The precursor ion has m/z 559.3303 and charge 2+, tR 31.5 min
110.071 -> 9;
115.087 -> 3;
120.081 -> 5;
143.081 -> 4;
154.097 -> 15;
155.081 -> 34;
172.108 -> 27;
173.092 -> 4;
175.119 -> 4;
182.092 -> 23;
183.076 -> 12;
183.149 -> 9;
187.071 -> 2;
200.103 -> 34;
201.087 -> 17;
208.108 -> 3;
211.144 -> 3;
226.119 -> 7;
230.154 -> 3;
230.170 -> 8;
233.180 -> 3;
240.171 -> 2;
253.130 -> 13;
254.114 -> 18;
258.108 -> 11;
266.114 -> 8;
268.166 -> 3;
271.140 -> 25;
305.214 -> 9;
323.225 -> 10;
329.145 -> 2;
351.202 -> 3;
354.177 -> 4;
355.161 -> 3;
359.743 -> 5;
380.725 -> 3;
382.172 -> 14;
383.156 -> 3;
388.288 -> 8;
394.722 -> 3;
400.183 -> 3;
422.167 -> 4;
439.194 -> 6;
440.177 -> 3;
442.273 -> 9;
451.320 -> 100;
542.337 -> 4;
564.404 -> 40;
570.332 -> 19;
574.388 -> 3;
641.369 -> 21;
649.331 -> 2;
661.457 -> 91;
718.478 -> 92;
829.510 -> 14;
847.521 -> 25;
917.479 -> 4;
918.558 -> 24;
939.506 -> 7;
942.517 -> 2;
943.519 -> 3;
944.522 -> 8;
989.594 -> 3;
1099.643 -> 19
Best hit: QAAEGPLK[TMTpro]
Probability: 99%
Modifications: a TMTpro tag on K8
Monoisotopic mass: 1116.6464 Da
Matched intensity: 77%
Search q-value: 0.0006
Fragment annotation:
y1: 451.320
y2: 564.404
y3: 661.457
y4: 718.478
y4^2: 359.743
y5: 847.521
y6: 918.558
y7: 989.594
b2: 200.103
b3: 271.140
b4: 400.183
y5-18: 829.510
b2-18: 182.092
b2-17: 183.076
b3-18: 253.130
b3-17: 254.114
b4-18: 382.172
b4-17: 383.156
b5-18: 439.194
b5-17: 440.177
b7-18: 649.331
a2: 172.108
AA-28 internal: 115.087
AA internal: 143.081
GP internal: 155.081
AE-28 internal: 173.092
PL-28 internal: 183.149
EG internal: 187.071
AE internal: 201.087
PL internal: 211.144
AEG internal: 258.108
GPL internal: 268.166
AAEG internal: 329.145
AEGP internal: 355.161
whole tag: 305.214

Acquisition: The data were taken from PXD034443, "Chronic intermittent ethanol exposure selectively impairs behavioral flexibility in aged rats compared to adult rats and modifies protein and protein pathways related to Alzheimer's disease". organism=Rattus norvegicus. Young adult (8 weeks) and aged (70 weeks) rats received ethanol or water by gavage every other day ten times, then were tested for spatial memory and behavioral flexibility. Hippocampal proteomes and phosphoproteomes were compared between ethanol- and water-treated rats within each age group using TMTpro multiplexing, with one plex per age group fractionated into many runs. Recorded for this sample: material: hippocampus; time: young adult (8 weeks old at start); tmt mix: ethanol gavage and water gavage rats; fraction: 13. Protease for the digest: trypsin. Measurements were performed with Q Exactive HF as the instrument.